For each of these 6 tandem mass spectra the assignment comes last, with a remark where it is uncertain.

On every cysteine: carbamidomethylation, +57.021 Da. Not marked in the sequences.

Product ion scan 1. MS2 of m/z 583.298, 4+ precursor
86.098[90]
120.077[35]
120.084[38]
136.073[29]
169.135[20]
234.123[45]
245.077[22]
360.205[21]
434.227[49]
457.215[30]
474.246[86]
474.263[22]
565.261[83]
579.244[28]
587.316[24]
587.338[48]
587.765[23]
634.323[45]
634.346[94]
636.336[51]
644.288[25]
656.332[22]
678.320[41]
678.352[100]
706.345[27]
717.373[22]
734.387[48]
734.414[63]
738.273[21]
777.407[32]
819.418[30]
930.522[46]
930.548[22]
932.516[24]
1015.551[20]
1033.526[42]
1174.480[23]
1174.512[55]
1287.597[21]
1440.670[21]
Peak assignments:
86.10,imm L/I
234.12,a2
360.21,y3
457.22,y4-NH3
474.25,y4
579.24,b10-NH3++
587.32,y5
644.29,b11++
717.37,y6-NH3
734.39,y6
930.52,y8
1174.48,b10
1287.60,b11
Interpretation: NFAADHFNQEILPVFLNANR (strong)
Mods: none
Chemical formula: C106H156N30O30
Calculated monoisotopic mass: 2329.1604 Da
Protein's organism: Homo sapiens

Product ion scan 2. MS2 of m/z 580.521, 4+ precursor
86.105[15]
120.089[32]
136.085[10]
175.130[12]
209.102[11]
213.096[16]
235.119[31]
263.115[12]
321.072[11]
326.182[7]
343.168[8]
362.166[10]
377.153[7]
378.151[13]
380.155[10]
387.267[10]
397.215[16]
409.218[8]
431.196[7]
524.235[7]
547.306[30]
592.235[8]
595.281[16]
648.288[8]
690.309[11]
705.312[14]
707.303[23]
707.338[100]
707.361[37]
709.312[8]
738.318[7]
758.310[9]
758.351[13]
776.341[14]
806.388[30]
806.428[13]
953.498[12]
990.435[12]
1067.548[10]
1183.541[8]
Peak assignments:
387.27,y3
547.31,y4
592.24,b5
690.31,y5-NH3
705.31,b6
707.34,y5
776.34,b7
806.39,y6
990.44,b9
Interpretation: YSEPDLAVDFDNFVCCLVR (strong)
Mods: only the fixed ones
Chemical formula: C102H151N25O33S2
Calculated monoisotopic mass: 2318.0348 Da
Protein's organism: Homo sapiens

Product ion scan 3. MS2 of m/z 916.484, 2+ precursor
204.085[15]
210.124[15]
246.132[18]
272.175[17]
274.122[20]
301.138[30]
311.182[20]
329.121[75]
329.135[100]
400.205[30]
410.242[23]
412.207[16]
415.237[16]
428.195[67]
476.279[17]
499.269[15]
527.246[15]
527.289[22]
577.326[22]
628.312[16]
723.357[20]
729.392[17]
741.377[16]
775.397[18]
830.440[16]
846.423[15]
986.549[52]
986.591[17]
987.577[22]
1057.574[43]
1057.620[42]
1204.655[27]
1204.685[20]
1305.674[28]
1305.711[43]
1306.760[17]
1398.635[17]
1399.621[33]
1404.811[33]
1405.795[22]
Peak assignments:
499.27,b4
628.31,b5
846.42,b7
986.59,y8
1204.66,y10
Interpretation: DNLREAFRIAEQELK (weak)

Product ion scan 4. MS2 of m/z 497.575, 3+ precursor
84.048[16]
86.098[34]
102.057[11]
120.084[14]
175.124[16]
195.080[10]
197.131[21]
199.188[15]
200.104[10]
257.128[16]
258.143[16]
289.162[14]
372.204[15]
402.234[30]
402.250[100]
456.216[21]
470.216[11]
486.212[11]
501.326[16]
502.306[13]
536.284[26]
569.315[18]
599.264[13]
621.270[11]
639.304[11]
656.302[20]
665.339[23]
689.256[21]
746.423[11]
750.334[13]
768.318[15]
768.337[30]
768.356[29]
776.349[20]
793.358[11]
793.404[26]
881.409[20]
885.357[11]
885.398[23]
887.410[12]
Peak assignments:
86.10,imm L/I
200.10,b2
258.14,y2-NH3
456.22,b4
536.28,y4
569.32,b5
776.35,y6-NH3
Interpretation: AQQQLEQEFNQK (strong)
Mods: none
Chemical formula: C63H99N19O23
Calculated monoisotopic mass: 1489.7161 Da
Protein's organism: Homo sapiens

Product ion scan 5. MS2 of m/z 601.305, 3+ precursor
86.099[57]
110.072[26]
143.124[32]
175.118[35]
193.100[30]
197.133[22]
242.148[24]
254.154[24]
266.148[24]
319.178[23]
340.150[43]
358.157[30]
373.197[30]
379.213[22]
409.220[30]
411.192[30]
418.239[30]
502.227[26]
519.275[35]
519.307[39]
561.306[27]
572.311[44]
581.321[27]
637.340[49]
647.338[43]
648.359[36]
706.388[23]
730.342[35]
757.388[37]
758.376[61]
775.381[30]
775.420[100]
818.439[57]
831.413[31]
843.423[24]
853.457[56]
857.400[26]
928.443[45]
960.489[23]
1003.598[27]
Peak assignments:
86.10,imm L/I
175.12,y1
319.18,y3
340.15,b3-H2O
358.16,b3
411.19,b4-H2O
418.24,y4
647.34,y6
757.39,y7-H2O
758.38,y7-NH3
775.42,y7
857.40,b8
928.44,b9
Interpretation: ELDAEGLEAVQQTVGSR (very strong)
Mods: none
Chemical formula: C74H124N22O30
Calculated monoisotopic mass: 1800.8854 Da
Protein's organism: Homo sapiens

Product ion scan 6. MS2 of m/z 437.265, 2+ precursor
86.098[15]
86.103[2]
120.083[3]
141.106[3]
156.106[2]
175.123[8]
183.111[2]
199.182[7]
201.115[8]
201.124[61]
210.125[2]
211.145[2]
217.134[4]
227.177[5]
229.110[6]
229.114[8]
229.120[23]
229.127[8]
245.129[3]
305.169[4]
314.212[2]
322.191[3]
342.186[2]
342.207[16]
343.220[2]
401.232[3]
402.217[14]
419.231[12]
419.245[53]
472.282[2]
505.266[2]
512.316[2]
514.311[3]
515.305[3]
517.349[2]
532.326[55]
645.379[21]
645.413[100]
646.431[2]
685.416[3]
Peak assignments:
86.10,imm L/I
120.08,imm F
175.12,y1
199.18,II-CO internal
201.12,a2
211.15,LP internal
217.13,PF-CO internal
227.18,II internal
229.12,b2
245.13,PF internal
314.21,a3
322.19,y2
342.21,b3
401.23,y3-H2O
402.22,y3-NH3
419.25,y3
515.31,y4-NH3
532.33,y4
645.41,y5
Interpretation: DIILPFR (very strong)
Mods: none
Chemical formula: C42H68N10O10
Calculated monoisotopic mass: 872.5120 Da
Protein's organism: Homo sapiens

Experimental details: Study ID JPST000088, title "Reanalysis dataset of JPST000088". The sample was obtained from Homo sapiens. Proteolysis: trypsin. These spectra were measured on TripleTOF 5600.